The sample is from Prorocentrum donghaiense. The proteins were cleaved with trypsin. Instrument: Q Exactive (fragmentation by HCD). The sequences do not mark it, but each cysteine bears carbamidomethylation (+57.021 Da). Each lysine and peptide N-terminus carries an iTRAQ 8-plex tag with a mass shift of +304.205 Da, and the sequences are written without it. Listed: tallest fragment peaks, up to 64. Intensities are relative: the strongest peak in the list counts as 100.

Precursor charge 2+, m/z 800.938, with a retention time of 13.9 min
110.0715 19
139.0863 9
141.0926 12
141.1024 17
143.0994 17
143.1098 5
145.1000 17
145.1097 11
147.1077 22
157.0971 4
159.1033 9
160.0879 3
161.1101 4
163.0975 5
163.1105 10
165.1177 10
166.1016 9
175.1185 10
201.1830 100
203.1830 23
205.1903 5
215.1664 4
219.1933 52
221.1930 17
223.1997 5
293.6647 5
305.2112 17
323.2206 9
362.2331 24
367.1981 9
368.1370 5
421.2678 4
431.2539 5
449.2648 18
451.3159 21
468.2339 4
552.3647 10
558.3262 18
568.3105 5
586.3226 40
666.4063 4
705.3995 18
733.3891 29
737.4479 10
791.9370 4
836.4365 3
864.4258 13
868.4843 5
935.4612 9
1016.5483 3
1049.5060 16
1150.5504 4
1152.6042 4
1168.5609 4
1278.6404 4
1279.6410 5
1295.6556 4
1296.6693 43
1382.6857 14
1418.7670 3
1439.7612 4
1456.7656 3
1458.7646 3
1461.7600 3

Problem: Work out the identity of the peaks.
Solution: 586.3226 b3; 733.3891 b4; 362.2331 b1; 451.3159 y1; 110.0715 immonium H; 705.3995 a4; 449.2648 b2; 558.3262 a3; 305.2112 intact tag; 1049.5060 b7; 864.4258 b5; 552.3647 y2; 737.4479 y4; 367.1981 b4²⁺; 935.4612 b6; 568.3105 b3-H2O; 868.4843 y5; 431.2539 b2-H2O; 1150.5504 b8; 666.4063 y3; 421.2678 a2; 468.2339 b6²⁺; 1152.6042 y7; 791.9370 parent-H2O²⁺; 836.4365 a5

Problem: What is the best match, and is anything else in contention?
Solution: {"GSHFMANTK": 0.99}

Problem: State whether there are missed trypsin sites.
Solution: No, none.